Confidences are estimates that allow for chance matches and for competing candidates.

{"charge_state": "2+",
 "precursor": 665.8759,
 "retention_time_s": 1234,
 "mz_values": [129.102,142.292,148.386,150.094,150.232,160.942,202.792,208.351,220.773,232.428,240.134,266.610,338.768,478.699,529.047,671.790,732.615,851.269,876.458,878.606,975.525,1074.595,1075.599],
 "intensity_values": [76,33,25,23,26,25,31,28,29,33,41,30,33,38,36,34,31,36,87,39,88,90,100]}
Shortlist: {"KQVVSEKPYPR": "90%"}
Mods: none
Monoisotopic mass: 1329.7405 Da
Protein match: DUF1569 domain-containing protein (Fjoh_2738, A5FGA6)
Protein positions: 74-84
Protein's organism: Flavobacterium johnsoniae
Precursor neutral mass: 1329.737 Da
Order not fixed by the main ion series: K1-Q2, S5-R11
Matched peaks:
1075.599	y9 isotope
1074.595	y9
975.525	y8
876.458	y7
240.134	b2-NH3

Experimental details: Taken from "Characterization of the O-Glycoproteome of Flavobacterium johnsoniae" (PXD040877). Sample organism: Flavobacterium johnsoniae UW101. Conditions of this sample: strain: UW101; extract: SDS-PAGE gel bands, trypsin digest. Digested with trypsin. The experiment used Orbitrap Fusion Lumos as its mass spectrometer.